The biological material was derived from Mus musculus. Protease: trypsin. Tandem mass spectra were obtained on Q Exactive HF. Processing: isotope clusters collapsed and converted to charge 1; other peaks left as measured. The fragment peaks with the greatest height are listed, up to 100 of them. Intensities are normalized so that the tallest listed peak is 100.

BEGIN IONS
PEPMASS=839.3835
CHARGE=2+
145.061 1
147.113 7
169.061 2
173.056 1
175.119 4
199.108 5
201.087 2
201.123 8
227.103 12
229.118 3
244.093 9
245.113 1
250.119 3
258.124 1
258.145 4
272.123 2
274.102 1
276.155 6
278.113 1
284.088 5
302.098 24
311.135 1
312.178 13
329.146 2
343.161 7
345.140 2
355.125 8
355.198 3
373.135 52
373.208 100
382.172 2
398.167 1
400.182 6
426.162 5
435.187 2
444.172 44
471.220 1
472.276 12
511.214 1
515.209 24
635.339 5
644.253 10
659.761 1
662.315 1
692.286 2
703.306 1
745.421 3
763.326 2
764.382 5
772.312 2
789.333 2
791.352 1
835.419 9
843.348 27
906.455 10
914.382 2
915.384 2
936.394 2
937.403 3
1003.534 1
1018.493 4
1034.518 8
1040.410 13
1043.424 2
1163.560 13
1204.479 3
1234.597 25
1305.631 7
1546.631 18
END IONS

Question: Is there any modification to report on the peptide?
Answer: Yes, this peptide carries acetylation on the N-terminus.

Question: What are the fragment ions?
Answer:
* 147.113 = y1 +K
* 276.155 = y2 +E
* 373.208 = y3 +P
* 472.276 = y4 +V
* 635.339 = y5 +Y
* 764.382 = y6 +E
* 835.419 = y7 +A
* 906.455 = y8 +A
* 1034.518 = y9 +Q
* 1163.560 = y10 +E
* 1234.597 = y11 +A
* 1305.631 = y12 +A
* 302.098 = b3 +(+42.01)-SGD
* 373.135 = b4 +A
* 444.172 = b5 +A
* 515.209 = b6 +A
* 644.253 = b7 +E
* 772.312 = b8 +Q
* 843.348 = b9 +A
* 914.382 = b10 +A
* 1043.424 = b11 +E
* 258.145 = y2-18
* 355.198 = y3-18
* 169.061 = b2-18
* 284.088 = b3-18
* 355.125 = b4-18
* 426.162 = b5-18
* 274.102 = a3
* 345.140 = a4
* 145.061 = int. GD-28
* 173.056 = int. GD
* 199.108 = int. PE-28
* 201.087 = int. AE
* 227.103 = int. PE
* 244.093 = int. GDA
* 272.123 = int. AAE
* 311.135 = int. AEQ-18
* 329.146 = int. AEQ
* 343.161 = int. AAAE
* 400.182 = int. AAEQ
* 435.187 = int. AAEY
* 915.384 = b10 M+1

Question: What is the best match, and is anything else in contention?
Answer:
1) (+42.01)-SGDAAAEQAAEYVPEK (99%)

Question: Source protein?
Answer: Cleavage stimulation factor subunit 3 (Cstf3, Q99LI7), residues 2 to 17.

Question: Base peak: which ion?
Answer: The peak at m/z 373.208 is assigned to y3, which represents the last 3 residues (PEK), charge 1+.

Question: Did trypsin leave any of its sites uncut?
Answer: No missed cleavages.

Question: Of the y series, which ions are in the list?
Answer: y1, y2, y3, y4, y5, y6, y7, y8, y9, y10, y11 and y12.